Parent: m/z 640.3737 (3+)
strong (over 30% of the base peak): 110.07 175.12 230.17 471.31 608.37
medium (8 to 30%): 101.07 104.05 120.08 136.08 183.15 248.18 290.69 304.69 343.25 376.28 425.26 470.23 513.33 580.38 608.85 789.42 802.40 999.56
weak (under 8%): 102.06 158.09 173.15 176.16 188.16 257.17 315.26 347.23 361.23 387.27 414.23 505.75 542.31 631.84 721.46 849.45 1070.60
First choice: [+229.1629]-LQHIQAPLSWELVR
Certainty: 99%
Elemental formula: C86[13C]4H144N23[15N]O22
Mass error: +0.1 ppm
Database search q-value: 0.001
Source protein: Thiol S-methyltransferase TMT1A (TMT1A, Q9H8H3)
Observed mass: 1918.099 Da
Residues the ladder does not order: P7-L8, S9-E11, L12-V13
What each peak is:
- 175.12: y1
- 387.27: y3
- 789.42: y6
- 999.56: y8
- 1070.60: y9
- 343.25: b1
- 471.31: b2
- 608.37: b3
- 304.69: b3 2+
- 721.46: b4
- 361.23: b4 2+
- 425.26: b5 2+
- 158.09: y1-NH3
- 315.26: a1
- 580.38: a3
- 101.07: imm. Q
- 102.06: imm. E
- 110.07: imm. H
- 230.17: whole tag

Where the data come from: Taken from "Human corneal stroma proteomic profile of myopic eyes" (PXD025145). Source organism: Homo sapiens. Sample conditions: run type: fraction series; material: corneal stroma tissue (surgical lenticule); clinical group: myopia; tmt channels: low myopia (3 pools) and high myopia (3 pools); fraction: fraction 14. Protease used: trypsin. MS instrument: Q Exactive | fragmentation: HCD.